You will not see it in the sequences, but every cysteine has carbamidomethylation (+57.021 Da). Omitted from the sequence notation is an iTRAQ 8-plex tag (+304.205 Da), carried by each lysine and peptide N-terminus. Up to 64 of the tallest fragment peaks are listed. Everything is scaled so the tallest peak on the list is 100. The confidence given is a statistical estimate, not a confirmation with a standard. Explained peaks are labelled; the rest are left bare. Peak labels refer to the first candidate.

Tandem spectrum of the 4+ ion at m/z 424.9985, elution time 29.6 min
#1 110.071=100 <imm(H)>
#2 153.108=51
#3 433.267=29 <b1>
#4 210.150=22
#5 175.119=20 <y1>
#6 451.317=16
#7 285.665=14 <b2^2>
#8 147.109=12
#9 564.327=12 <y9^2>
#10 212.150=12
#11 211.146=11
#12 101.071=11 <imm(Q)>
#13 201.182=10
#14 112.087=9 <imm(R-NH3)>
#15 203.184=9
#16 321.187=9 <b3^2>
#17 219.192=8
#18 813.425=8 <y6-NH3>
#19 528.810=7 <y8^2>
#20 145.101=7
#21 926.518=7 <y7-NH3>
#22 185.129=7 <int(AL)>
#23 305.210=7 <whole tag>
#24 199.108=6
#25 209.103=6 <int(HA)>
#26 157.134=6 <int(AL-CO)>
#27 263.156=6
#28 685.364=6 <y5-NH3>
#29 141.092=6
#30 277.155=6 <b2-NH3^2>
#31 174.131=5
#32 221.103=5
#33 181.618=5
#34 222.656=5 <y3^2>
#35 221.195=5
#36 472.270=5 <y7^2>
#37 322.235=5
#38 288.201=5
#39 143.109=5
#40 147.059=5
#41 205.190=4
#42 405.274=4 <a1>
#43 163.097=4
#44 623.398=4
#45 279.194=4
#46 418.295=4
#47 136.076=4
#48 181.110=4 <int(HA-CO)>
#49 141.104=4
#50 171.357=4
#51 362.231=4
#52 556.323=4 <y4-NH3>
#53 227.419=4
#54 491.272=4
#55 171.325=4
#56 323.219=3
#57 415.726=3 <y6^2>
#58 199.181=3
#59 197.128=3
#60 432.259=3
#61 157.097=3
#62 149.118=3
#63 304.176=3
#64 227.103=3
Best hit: QHALLQEELRR (prob. 0.99)
Chemical formula: C66[13C]7H125N24[15N]O21 | Precursor mass error: -2.2 ppm | Cleavages seen: 7 of 10 | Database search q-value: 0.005 | Observed mass: 1695.965 Da | Residues the ladder does not order: Q6-E8, L9-R10

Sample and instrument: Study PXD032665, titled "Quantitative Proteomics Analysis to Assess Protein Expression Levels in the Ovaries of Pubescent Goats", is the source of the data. Source organism: Capra hircus. Experimental condition: strain: Anhui white goat; material: ovary; itraq mix: prepubertal and pubertal ovaries. The sample was digested using trypsin. Run on Q Exactive HF.